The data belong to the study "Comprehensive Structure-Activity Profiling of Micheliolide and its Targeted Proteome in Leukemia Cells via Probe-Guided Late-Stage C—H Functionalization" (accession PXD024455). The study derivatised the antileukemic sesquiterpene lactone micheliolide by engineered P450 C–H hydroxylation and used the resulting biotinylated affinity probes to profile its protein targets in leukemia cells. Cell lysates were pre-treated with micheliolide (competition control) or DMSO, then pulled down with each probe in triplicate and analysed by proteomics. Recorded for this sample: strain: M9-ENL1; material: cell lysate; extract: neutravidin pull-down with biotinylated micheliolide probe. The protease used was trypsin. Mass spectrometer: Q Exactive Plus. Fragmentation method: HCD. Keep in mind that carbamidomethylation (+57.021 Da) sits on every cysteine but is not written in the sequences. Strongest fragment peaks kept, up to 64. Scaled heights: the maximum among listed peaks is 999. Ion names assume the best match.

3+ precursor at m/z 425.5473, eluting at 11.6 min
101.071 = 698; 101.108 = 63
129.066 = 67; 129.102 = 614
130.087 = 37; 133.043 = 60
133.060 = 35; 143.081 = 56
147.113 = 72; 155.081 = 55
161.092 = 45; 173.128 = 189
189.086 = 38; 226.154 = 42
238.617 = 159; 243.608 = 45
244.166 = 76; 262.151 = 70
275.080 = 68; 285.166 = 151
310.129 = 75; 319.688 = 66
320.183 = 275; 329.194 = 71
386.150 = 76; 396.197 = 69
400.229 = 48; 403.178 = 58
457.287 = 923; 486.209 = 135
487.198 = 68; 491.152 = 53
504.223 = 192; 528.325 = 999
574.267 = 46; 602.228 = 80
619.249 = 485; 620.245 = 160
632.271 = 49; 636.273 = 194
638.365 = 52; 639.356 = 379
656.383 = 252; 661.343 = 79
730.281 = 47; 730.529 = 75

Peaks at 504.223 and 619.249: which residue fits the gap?
The gap amounts to 115.026; the matching residue is aspartate (D) at residue mass 115.027.

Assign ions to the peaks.
- 528.33: y5
- 457.29: y4
- 101.07: imm Q
- 129.10: y1-H2O
- 619.25: b5
- 639.36: y6-NH3
- 320.18: y6-NH3^2
- 656.38: y6
- 504.22: b4
- 285.17: internal AGR
- 486.21: b4-H2O
- 602.23: b5-NH3
- 386.15: b3-NH3
- 244.17: y2
- 310.13: b5^2
- 147.11: y1
- 275.08: internal CN
- 487.20: b4-NH3
- 129.07: internal AG
- 101.11: a1
- 133.04: imm C(cam)
- 403.18: b3
- 491.15: internal CNTD
- 730.28: b6-NH3
- 243.61: b4-H2O^2
- 226.15: y2-H2O
- 130.09: y1-NH3

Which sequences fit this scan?
1) KCNTDQAGRPK (almost certain, 99%)

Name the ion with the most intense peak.
The signal at m/z 528.325 is annotated y5: the last 5 residues (AGRPK), charge 1+.

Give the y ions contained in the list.
y1, y2, y4, y5 and y6.

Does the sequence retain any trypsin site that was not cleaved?
1 found, after K1.

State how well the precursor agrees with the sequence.
That is an error of +0.3 ppm, since the calculated m/z is 425.5472.